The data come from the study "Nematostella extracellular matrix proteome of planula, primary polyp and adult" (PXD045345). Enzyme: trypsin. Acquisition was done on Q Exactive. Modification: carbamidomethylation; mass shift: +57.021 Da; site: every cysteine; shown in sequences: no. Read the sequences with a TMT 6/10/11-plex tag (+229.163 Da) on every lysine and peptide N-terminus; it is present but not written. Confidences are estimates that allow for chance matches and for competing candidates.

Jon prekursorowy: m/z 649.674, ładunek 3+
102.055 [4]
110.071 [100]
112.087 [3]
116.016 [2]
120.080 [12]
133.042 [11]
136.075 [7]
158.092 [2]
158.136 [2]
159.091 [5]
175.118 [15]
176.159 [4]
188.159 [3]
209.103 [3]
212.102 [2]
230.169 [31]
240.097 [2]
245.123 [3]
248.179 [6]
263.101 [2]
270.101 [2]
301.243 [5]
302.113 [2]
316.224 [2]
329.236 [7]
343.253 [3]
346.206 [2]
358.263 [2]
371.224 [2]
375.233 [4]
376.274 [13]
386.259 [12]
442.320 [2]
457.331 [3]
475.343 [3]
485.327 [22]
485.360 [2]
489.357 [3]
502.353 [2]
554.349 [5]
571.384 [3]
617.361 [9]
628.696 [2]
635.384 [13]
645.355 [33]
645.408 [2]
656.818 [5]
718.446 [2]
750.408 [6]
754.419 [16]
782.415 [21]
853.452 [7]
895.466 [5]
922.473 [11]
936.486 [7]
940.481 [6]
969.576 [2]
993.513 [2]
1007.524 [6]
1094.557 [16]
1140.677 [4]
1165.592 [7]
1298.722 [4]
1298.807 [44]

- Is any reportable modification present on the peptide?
  None.

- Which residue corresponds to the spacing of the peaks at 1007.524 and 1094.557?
  The gap equals 87.033 and corresponds to serine (S), which has a residue mass of 87.032.

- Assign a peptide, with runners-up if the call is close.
  GVVCHASAWDFLISR
Confidence: 99%

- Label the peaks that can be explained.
  110.071 -> imm. H; 112.087 -> imm. R-NH3; 120.080 -> imm. F; 133.042 -> imm. C(cam); 158.092 -> y1-NH3; 159.091 -> imm. W; 175.118 -> y1; 209.103 -> HA internal; 230.169 -> intact tag; 245.123 -> y2-NH3; 263.101 -> DF internal; 302.113 -> WD internal; 358.263 -> a2; 375.233 -> y3; 386.259 -> b2; 457.331 -> a3; 485.327 -> b3; 617.361 -> a4; 635.384 -> y5; 645.355 -> b4; 656.818 -> b10++; 750.408 -> y6; 754.419 -> a5; 782.415 -> b5; 853.452 -> b6; 922.473 -> b7-H2O; 936.486 -> y7; 940.481 -> b7; 993.513 -> b8-H2O; 1007.524 -> y8; 1094.557 -> y9; 1165.592 -> y10

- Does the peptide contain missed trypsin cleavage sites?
  No missed cleavages.

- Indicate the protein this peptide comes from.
  Angiotensin-converting enzyme (NEMVEDRAFT_v1g210990, A7SEG1), residues 329 to 343.

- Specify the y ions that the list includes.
  y1, y3, y5, y6, y7, y8, y9 and y10.

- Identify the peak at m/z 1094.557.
  Assignment for m/z 1094.557: y9, i.e. the last 9 residues (SAWDFLISR), charge 1+.